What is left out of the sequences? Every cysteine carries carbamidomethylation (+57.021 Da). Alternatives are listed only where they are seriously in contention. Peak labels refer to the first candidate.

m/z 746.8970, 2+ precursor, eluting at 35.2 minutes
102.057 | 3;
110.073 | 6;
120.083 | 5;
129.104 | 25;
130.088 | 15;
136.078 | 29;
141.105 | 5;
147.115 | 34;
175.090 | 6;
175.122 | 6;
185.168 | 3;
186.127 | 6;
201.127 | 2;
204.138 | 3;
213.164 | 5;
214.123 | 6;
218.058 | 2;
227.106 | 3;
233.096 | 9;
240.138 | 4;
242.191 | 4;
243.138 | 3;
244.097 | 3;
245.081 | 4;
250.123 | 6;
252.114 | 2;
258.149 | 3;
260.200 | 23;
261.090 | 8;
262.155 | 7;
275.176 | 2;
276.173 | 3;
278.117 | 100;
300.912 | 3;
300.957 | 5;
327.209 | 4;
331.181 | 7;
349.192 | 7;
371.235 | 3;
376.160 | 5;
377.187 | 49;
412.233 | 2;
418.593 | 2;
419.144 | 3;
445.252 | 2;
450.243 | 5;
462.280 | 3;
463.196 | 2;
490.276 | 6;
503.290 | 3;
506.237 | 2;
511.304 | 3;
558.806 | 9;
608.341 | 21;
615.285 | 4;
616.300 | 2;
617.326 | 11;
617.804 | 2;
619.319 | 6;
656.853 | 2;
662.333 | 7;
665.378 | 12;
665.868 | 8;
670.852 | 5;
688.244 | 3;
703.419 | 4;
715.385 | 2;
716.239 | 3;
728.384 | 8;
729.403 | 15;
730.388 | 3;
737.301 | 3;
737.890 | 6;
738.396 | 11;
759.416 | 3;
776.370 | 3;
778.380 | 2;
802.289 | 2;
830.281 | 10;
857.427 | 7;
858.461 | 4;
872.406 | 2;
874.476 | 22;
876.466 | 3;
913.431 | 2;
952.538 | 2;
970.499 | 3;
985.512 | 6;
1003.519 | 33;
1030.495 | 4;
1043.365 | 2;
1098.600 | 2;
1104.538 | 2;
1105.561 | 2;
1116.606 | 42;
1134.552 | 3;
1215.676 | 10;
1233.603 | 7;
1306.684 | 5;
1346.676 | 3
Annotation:
  147.115 y1
  260.200 y2
  503.290 y4
  874.476 y7
  1003.519 y8
  1116.606 y9
  558.806 y9(2+)
  1215.676 y10
  608.341 y10(2+)
  278.117 b2
  377.187 b3
  490.276 b4
  619.319 b5
  876.466 b7
  1104.538 b9
  1233.603 b10
  1346.676 b11
  129.104 y1-H2O
  130.088 y1-NH3
  242.191 y2-H2O
  371.235 y3-H2O
  985.512 y8-H2O
  1098.600 y9-H2O
  656.853 y11-NH3(2+)
  261.090 b2-NH3
  729.403 b6-H2O
  730.388 b6-NH3
  250.123 a2
  349.192 a3
  462.280 a4
  737.890 parent-H2O(2+)
  185.168 VL-CO internal
  186.127 NV-CO internal
  213.164 VL internal
  214.123 NV internal
  240.138 EK-H2O internal
  243.138 LE internal
  244.097 EN internal
  258.149 EK internal
  327.209 NVL internal
  102.057 immonium E
  136.078 immonium Y
Peptide candidates:
- YNVLEKENNELK (99%)
Formula: C65H105N17O23; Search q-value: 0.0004; Organism: Carnobacterium divergens; Neutral mass: 1491.779 Da

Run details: Experimental condition: material: bacterial cells; medium: meat simulation medium; time: exponential growth phase. Proteins were subjected to digestion with trypsin. The fragmentation method was HCD, and the measurements were made on Q Exactive HF-X.